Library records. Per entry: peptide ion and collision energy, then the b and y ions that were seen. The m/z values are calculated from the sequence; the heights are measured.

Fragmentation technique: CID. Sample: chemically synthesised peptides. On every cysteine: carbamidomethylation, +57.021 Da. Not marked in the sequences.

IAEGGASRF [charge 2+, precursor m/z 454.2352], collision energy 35
166.09 (100)[y1] 185.13 (21)[b2]
269.14 (6)[y5^2] 314.17 (15)[b3]
322.19 (6)[y2] 362.17 (34)[y7^2]
371.19 (78)[b4] 371.70 (78)[b8^2]
397.69 (12)[y8^2] 409.22 (20)[y3]
428.21 (3)[b5] 480.26 (3)[y4]
499.25 (4)[b6] 537.28 (10)[y5]
586.28 (1)[b7] 594.30 (15)[y6]
723.34 (95)[y7] 742.38 (48)[b8]
794.38 (2)[y8]

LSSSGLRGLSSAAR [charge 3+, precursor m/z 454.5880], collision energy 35
159.10 (1)[y3^2] 175.12 (1)[y1]
201.12 (15)[b2] 246.13 (1)[y5^2]
246.16 (1)[y2] 288.16 (1)[b3]
302.67 (1)[y6^2] 317.19 (1)[y3]
351.20 (1)[b7^2] 375.19 (1)[b4]
379.71 (1)[b8^2] 404.23 (3)[y4]
409.24 (2)[y8^2] 432.21 (2)[b5]
465.78 (5)[y9^2] 479.77 (1)[b10^2]
491.26 (9)[y5] 494.29 (16)[y10^2]
523.29 (1)[b11^2] 537.80 (11)[y11^2]
545.29 (1)[b6] 558.80 (1)[b12^2]
581.32 (100)[y12^2] 594.32 (1)[b13^2]
604.34 (1)[y6] 624.84 (54)[y13^2]
661.36 (1)[y7] 701.39 (1)[b7]
758.42 (1)[b8] 871.50 (1)[b9]
958.53 (1)[b10] 987.57 (1)[y10]

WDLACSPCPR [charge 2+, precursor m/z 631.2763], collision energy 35
272.17 (14)[y2] 302.11 (38)[b2]
388.66 (4)[y6^2] 415.20 (32)[b3]
424.18 (1)[y7^2] 432.20 (7)[y3]
480.72 (19)[y8^2] 486.23 (27)[b4]
529.26 (65)[y4] 538.24 (5)[y9^2]
616.29 (74)[y5] 646.27 (19)[b5]
733.30 (12)[b6] 776.32 (100)[y6]
830.35 (3)[b7] 847.35 (70)[y7]
960.44 (53)[y8] 990.38 (10)[b8]
1075.47 (8)[y9] 1087.43 (3)[b9]

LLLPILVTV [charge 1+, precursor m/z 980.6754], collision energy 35
340.26 (2)[b3] 431.29 (1)[y4]
437.31 (8)[b4] 544.37 (1)[y5]
550.40 (17)[b5] 641.42 (46)[y6]
663.48 (29)[b6] 754.51 (15)[y7]
762.55 (100)[b7] 863.60 (48)[b8]
867.59 (3)[y8]

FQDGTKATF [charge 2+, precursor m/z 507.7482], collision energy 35
166.09 (19)[y1] 267.13 (10)[y2]
276.13 (40)[b2] 284.16 (1)[y5^2]
338.17 (3)[y3] 339.17 (1)[b6^2]
370.18 (1)[y7^2] 391.16 (11)[b3]
425.21 (25)[b8^2] 434.21 (11)[y8^2]
448.18 (3)[b4] 466.27 (6)[y4]
549.23 (1)[b5] 567.31 (4)[y5]
624.34 (18)[y6] 677.33 (4)[b6]
739.36 (100)[y7] 748.36 (7)[b7]
849.41 (28)[b8] 867.42 (2)[y8]

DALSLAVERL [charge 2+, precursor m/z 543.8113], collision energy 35
187.07 (3)[b2] 288.20 (8)[y2]
300.16 (9)[b3] 387.19 (8)[b4]
394.24 (1)[y7^2] 417.25 (17)[y3]
478.26 (100)[b9^2] 486.30 (1)[y9^2]
500.27 (11)[b5] 516.31 (28)[y4]
571.31 (16)[b6] 587.35 (41)[y5]
670.38 (10)[b7] 700.44 (14)[y6]
787.47 (23)[y7] 799.42 (6)[b8]
900.55 (3)[y8] 955.52 (11)[b9]
971.59 (1)[y9]

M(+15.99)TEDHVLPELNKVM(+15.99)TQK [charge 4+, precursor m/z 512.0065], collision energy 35
147.11 (1)[y1] 249.09 (2)[b2]
262.13 (1)[y4^2] 275.17 (1)[y2]
288.83 (1)[y7^3] 311.67 (3)[y5^2]
315.61 (2)[b5^2] 365.15 (9)[b6^2]
369.53 (1)[y9^3] 375.71 (3)[y6^2]
376.22 (3)[y3] 378.13 (1)[b3]
401.88 (51)[y10^3] 421.69 (7)[b7^2]
439.58 (9)[y11^3] 470.22 (2)[b8^2]
475.23 (3)[b12^3] 489.28 (11)[y8^2]
493.16 (9)[b4] 508.26 (1)[b13^3]
518.29 (1)[y13^3] 523.25 (2)[y4]
534.74 (1)[b9^2] 553.80 (4)[y9^2]
556.63 (5)[y14^3] 557.27 (2)[b14^3]
591.28 (3)[b10^2] 599.65 (5)[y15^3]
602.32 (100)[y10^2] 622.32 (3)[y5]
630.22 (6)[b5] 633.33 (7)[y16^3]
633.64 (7)[b16^3] 648.30 (2)[b11^2]
658.87 (17)[y11^2] 708.40 (5)[y12^2]
712.35 (3)[b12^2] 729.29 (5)[b6]
750.42 (2)[y6] 834.44 (1)[y14^2]
835.40 (1)[b14^2] 842.37 (6)[b7]
864.46 (1)[y7] 939.42 (1)[b8]
977.54 (1)[y8] 1068.47 (1)[b9]
1203.64 (1)[y10] 1295.59 (1)[b11]

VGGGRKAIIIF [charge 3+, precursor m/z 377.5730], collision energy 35
157.10 (1)[b2] 166.09 (20)[y1]
214.12 (1)[b3] 214.12 (1)[b5^2]
271.14 (1)[b4] 278.17 (1)[b6^2]
279.17 (2)[y2] 313.69 (10)[b7^2]
352.74 (1)[y6^2] 370.23 (1)[b8^2]
392.25 (1)[y3] 426.77 (9)[b9^2]
427.24 (9)[b5] 430.79 (1)[y7^2]
459.30 (1)[y8^2] 483.32 (100)[b10^2]
487.81 (5)[y9^2] 516.32 (17)[y10^2]
555.34 (1)[b6] 576.38 (1)[y5]
626.37 (1)[b7] 739.46 (2)[b8]
852.54 (1)[b9]

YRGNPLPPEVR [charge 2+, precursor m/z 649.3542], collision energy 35
274.19 (60)[y2] 299.17 (1)[y5^2]
320.17 (5)[b2] 351.19 (1)[b6^2]
355.71 (1)[y6^2] 377.19 (1)[b3]
403.23 (1)[y3] 404.24 (1)[y7^2]
448.24 (1)[b8^2] 461.26 (1)[y8^2]
491.24 (7)[b4] 500.28 (2)[y4]
512.76 (1)[b9^2] 562.30 (2)[b10^2]
567.82 (2)[y10^2] 588.29 (2)[b5]
597.34 (31)[y5] 701.37 (26)[b6]
710.42 (2)[y6] 798.43 (2)[b7]
807.47 (21)[y7] 895.48 (1)[b8]
921.52 (2)[y8] 978.54 (22)[y9]
1024.52 (100)[b9] 1123.59 (11)[b10]
1134.64 (1)[y10]

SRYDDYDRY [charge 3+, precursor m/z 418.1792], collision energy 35
122.57 (1)[b2^2] 182.08 (7)[y1]
204.11 (1)[b3^2] 227.11 (5)[y3^2]
244.14 (8)[b2] 261.62 (6)[b4^2]
308.64 (38)[y4^2] 319.13 (41)[b5^2]
338.18 (17)[y2] 366.15 (8)[y5^2]
400.66 (71)[b6^2] 423.67 (1)[y6^2]
453.21 (100)[y3] 458.18 (5)[b7^2]
505.20 (8)[y7^2] 522.23 (9)[b4]
536.23 (10)[b8^2] 583.25 (1)[y8^2]
616.27 (24)[y4] 637.26 (28)[b5]
731.30 (2)[y5] 800.32 (1)[b6]
846.33 (1)[y6] 915.35 (1)[b7]